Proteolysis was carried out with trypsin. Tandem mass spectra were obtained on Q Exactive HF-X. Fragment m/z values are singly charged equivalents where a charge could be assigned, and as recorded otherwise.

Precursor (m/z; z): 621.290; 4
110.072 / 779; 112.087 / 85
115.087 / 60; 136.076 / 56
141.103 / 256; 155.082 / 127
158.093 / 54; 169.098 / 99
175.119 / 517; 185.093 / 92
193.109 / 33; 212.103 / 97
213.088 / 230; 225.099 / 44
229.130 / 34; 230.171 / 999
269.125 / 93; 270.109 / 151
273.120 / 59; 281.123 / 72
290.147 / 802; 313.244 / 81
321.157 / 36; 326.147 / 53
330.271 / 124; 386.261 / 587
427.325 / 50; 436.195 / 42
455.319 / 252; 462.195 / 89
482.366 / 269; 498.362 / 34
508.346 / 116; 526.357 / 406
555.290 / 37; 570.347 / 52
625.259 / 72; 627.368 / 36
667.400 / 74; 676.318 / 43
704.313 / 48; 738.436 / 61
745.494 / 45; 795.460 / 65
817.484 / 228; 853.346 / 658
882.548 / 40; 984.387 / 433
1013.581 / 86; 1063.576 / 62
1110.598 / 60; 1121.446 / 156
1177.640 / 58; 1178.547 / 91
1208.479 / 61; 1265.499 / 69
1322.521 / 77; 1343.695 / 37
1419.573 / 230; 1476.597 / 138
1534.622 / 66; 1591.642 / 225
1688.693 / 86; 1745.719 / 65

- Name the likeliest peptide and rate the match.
  APK(tmt)PDGPGGGPGGSHMGGNYGDDR (firm, 99%)

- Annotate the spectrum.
  230.171 (cleaved tag), 290.147 (y2), 110.072 (immonium H), 853.346 (y8), 175.119 (y1), 984.387 (y9), 526.357 (b3), 141.103 (a2), 455.319 (internal-PK(tmt)), 213.088 (internal-PD), 1419.573 (y14), 1121.446 (y10), 270.109 (internal-PDG), 1476.597 (y15), 155.082 (internal-GP), 508.346 (b3-H2O), 169.098 (b2), 212.103 (internal-GPG), 269.125 (internal-GPGG), 185.093 (internal-PD-CO), 462.195 (y4), 112.087 (immonium R-NH3), 1322.521 (y13), 667.400 (internal-PK(tmt)PD), 625.259 (y5), 1265.499 (y12), 795.460 (b6), 1063.576 (b10), 738.436 (b5), 1208.479 (y11), 273.120 (y2-NH3), 136.076 (immonium Y), 158.093 (y1-NH3), 570.347 (internal-K(tmt)PD), 427.325 (internal-PK(tmt)-CO), 225.099 (internal-SH), 436.195 (internal-PGGSH), 1343.695 (b14-H2O), 627.368 (internal-K(tmt)PDG), 498.362 (a3)

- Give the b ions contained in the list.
  b2, b3, b5, b6 and b10.

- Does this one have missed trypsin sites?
  Count: 0.

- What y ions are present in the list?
  y1, y2, y4, y5, y8, y9, y10, y11, y12, y13, y14 and y15.